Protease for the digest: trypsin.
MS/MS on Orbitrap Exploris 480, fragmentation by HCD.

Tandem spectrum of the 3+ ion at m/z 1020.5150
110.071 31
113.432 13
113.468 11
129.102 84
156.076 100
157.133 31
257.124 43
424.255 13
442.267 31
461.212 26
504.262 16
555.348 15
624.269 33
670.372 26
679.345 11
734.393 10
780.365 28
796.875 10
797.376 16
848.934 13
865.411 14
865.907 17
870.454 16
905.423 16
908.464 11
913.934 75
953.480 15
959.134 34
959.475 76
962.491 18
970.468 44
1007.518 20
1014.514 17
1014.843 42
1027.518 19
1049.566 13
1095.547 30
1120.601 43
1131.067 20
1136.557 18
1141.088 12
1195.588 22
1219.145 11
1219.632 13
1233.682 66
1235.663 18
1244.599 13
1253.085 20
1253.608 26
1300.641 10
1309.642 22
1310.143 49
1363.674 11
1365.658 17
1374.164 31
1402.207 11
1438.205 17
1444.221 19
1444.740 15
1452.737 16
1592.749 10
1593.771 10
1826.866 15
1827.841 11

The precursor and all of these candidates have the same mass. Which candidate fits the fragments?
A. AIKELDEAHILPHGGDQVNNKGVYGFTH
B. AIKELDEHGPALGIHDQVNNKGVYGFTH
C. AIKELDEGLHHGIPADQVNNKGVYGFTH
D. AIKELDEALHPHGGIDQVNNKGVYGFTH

Answer A: AIKELDEAHILPHGGDQVNNKGVYGFTH.

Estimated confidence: near certain
Explained peaks: 156.076 y1; 257.124 y2; 461.212 y4; 624.269 y5; 780.365 y7; 908.464 y8; 1136.557 y10; 1363.674 y12; 1592.749 y15; 796.875 y15(2+); 865.411 y16(2+); 1826.866 y17; 913.934 y17(2+); 970.468 y18(2+); 1095.547 y20(2+); 1131.067 y21(2+); 1195.588 y22(2+); 1253.085 y23(2+); 1309.642 y24(2+); 1374.164 y25(2+); 1438.205 y26(2+); 442.267 b4; 555.348 b5; 670.372 b6; 870.454 b8; 1007.518 b9; 504.262 b9(2+); 1120.601 b10; 1233.682 b11; 734.393 b13(2+); 848.934 b16(2+); 962.491 b18(2+); 1402.207 b26(2+); 1452.737 b27(2+); 905.423 y17-NH3(2+); 1244.599 y23-NH3(2+); 1300.641 y24-H2O(2+); 1365.658 y25-NH3(2+); 424.255 b4-H2O; 953.480 b18-H2O(2+); 1444.221 b27-NH3(2+); 157.133 a2; 1014.514 prec-H2O(3+); 1014.843 prec-NH3(3+); 110.071 imm. H; 797.376 y15(2+) iso1; 865.907 y16(2+) iso1; 1310.143 y24(2+) iso1